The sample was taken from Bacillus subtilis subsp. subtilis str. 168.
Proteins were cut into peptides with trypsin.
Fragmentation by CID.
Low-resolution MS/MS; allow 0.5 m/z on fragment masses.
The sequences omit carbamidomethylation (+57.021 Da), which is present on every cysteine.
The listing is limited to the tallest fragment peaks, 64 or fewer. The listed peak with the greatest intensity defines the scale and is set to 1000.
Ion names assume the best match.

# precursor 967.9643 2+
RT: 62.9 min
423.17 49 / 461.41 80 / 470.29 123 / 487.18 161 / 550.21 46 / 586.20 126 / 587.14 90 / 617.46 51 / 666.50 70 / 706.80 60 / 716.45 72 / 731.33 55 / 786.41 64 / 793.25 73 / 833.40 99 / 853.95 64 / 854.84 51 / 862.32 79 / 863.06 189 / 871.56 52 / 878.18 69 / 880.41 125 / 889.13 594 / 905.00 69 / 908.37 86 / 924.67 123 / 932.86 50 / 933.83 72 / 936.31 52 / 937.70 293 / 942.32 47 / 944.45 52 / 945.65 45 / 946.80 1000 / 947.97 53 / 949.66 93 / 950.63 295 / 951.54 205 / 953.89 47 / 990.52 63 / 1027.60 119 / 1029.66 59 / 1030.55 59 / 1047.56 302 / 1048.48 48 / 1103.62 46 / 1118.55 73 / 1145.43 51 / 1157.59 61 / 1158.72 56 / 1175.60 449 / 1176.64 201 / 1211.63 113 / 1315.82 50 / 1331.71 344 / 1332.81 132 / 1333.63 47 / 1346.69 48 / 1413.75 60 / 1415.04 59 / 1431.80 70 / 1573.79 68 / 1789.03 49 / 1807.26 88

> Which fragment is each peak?
461.41 -> y5+, 487.18 -> b4-H2O+, 586.20 -> b5-H2O+, 617.46 -> y6+, 666.50 -> y14++, 731.33 -> y7+, 889.13 -> y18++, 990.52 -> y9+, 1029.66 -> y10-H2O+, 1030.55 -> y10-NH3+, 1047.56 -> y10+, 1048.48 -> y10+ iso1, 1118.55 -> y11+, 1157.59 -> y12-H2O+, 1175.60 -> y12+, 1176.64 -> y12+ iso1, 1331.71 -> y14+, 1332.81 -> y14+ iso1, 1413.75 -> y15-NH3+, 1573.79 -> b15+

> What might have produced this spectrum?
1. [+43.0058]-DNMTVGVGAGQMNRVGSAK (highly likely, 85%)

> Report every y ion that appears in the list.
y5, y6, y7, y9, y10, y11, y12, y14 and y18.